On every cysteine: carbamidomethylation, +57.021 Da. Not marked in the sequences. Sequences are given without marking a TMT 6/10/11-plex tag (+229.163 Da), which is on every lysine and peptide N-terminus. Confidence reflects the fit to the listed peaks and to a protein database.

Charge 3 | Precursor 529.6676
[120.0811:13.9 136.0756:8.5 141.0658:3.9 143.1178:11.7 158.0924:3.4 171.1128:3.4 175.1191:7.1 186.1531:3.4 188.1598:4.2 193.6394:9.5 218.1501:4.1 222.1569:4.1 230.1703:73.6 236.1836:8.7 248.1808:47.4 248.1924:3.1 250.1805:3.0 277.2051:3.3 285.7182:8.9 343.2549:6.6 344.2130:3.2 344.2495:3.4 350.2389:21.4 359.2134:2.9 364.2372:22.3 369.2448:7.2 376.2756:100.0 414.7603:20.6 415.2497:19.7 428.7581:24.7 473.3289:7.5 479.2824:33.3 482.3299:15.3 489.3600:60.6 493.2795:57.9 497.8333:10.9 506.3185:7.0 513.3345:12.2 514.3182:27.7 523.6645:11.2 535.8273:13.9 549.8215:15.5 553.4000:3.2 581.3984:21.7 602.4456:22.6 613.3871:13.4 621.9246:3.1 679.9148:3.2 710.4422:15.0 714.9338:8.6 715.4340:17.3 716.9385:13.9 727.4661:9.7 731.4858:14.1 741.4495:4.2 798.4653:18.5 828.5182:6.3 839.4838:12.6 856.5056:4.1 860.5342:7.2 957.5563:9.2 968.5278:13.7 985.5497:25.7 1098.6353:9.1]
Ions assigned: 376.2756 y1, 489.3600 y2, 602.4456 y3, 731.4858 y4, 860.5342 y5, 193.6394 b1(2+), 250.1805 b2(2+), 727.4661 b4, 364.2372 b4(2+), 856.5056 b5, 428.7581 b5(2+), 985.5497 b6, 493.2795 b6(2+), 1098.6353 b7, 549.8215 b7(2+), 482.3299 b2-NH3, 581.3984 b3-NH3, 710.4422 b4-NH3, 839.4838 b5-NH3, 968.5278 b6-NH3, 828.5182 a5, 957.5563 a6, 523.6645 prec-H2O(3+), 230.1703 tag ion
Best candidate: RLVEEELLK
Probability: 0.99
PTMs: only the fixed ones
Monoisotopic mass: 1585.9809 Da
Precursor error: +0.1 ppm
Intensity explained: 57%
Protein: HIRA-interacting protein 3 (HIRIP3, Q9BW71)
Location: 52-60
Residues the ladder does not order: V3-E4

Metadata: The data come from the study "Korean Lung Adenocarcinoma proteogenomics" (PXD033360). The sample originates from Homo sapiens. Experimental condition: material: lung tissue; clinical group: never-smoker lung adenocarcinoma without EGFR or ALK alteration; extract: tryptic peptides, high-pH reversed-phase fraction, global proteome; fraction: 16. Protease: trypsin. Instrument: Q Exactive; fragmentation: HCD.